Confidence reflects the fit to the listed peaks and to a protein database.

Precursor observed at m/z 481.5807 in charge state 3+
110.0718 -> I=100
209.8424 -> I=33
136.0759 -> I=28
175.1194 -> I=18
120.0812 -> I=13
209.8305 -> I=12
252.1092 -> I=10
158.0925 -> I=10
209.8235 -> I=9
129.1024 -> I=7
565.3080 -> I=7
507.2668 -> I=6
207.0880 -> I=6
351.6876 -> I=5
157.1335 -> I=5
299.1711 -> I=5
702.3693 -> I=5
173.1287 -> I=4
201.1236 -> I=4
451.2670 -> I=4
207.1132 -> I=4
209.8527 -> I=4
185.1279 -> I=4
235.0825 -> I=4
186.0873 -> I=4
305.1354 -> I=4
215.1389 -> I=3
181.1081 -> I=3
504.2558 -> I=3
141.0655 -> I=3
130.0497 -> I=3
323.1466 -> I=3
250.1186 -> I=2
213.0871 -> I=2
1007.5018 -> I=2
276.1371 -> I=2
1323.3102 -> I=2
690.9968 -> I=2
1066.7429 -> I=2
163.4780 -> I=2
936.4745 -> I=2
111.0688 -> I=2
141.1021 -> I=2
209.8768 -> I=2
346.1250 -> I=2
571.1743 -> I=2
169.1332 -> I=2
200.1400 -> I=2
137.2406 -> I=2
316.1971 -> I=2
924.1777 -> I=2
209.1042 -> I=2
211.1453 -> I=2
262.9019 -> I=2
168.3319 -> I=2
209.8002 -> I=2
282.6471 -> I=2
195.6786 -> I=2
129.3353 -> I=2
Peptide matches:
- HNALAYAHNYLR: 0.99
Precursor error: -0.8 ppm; Matched intensity: 60%; Observed mass: 1441.720 Da; Order not fixed by the main ion series: H1-N2, Y6-A7, Y10-L11
Assignments: imm(H) 110.0718 | imm(Y) 136.0759 | internal-AL-CO 157.1335 | y_1-NH3 158.0925 | y_1 175.1194 | internal-AH-CO 181.1081 | internal-AL 185.1279 | internal-NA 186.0873 | internal-AH 209.1042 | b_2-NH3 235.0825 | b_2 252.1092 | internal-NAL 299.1711 | b_3-H2O 305.1354 | b_3 323.1466 | y_5++ 351.6876 | y_3 451.2670 | y_8++ 504.2558 | b_5 507.2668 | y_4 565.3080 | y_5 702.3693 | y_7 936.4745 | y_8 1007.5018

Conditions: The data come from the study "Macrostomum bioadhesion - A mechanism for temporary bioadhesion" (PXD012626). Sample: Macrostomum lignano. Recorded for this sample: strain: DV1. Digestion of the proteins employed trypsin. Spectra from Q Exactive, fragmentation method HCD.